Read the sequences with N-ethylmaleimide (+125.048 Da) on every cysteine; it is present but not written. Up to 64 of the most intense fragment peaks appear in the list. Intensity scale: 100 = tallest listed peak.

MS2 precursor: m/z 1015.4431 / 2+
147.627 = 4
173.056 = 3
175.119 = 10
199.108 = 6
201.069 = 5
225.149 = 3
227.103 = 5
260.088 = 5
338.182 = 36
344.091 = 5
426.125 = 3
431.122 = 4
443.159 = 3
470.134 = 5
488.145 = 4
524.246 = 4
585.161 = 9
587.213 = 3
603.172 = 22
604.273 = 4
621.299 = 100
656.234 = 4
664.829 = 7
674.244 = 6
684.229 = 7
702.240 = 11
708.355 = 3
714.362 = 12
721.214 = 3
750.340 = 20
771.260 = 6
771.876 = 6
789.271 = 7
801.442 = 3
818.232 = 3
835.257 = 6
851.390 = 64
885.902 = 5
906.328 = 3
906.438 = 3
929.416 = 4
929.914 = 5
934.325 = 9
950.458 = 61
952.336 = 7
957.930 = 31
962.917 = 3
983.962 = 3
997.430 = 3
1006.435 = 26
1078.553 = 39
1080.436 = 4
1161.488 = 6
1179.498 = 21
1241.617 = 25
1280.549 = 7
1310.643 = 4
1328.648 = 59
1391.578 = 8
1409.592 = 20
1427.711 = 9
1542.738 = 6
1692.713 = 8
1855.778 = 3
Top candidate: DGSCDVSYKVTEPGEYR (99%)
Chemical formula: C86H128N22O33S | Theoretical neutral mass: 2028.8735 Da | Error: -0.9 ppm | Bonds covered: 15 of 16 | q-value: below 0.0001 | Precursor neutral mass: 2028.872 Da | Residues the ladder does not order: G14-E15
Ions assigned: y1 (175.12) | y2 (338.18) | y4 (524.25) | y5 (621.30) | y6 (750.34) | y7 (851.39) | y8 (950.46) | y9 (1078.55) | y10 (1241.62) | y11 (1328.65) | y11 2+ (664.83) | y12 (1427.71) | y12 2+ (714.36) | y13 (1542.74) | y13 2+ (771.88) | y14 2+ (885.90) | y15 2+ (929.42) | y16 2+ (957.93) | b2 (173.06) | b3 (260.09) | b4 (488.15) | b5 (603.17) | b6 (702.24) | b7 (789.27) | b8 (952.34) | b9 (1080.44) | b10 (1179.50) | b11 (1280.55) | b12 (1409.59) | b15 (1692.71) | b16 (1855.78) | y5-NH3 (604.27) | y11-H2O (1310.64) | b4-H2O (470.13) | b5-H2O (585.16) | b6-H2O (684.23) | b7-H2O (771.26) | b8-H2O (934.33) | b10-H2O (1161.49) | b12-H2O (1391.58) | a6 (674.24) | parent-H2O 2+ (1006.44) | int. EP-CO (199.11) | int. EP (227.10) | int. CD (344.09) | int. SCD (431.12) | int. CDV (443.16) | y15 2+ isotope (929.91)

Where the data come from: This sample is of Drosophila melanogaster origin. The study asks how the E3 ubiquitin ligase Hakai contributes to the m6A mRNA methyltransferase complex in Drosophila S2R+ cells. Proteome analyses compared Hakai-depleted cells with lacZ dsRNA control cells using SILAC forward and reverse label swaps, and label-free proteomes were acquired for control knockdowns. Recorded for this sample: strain: S2R+; material: cells; genotype: control knockdown (lacZ dsRNA). Digestion: trypsin. Acquisition: HCD on Q Exactive Plus.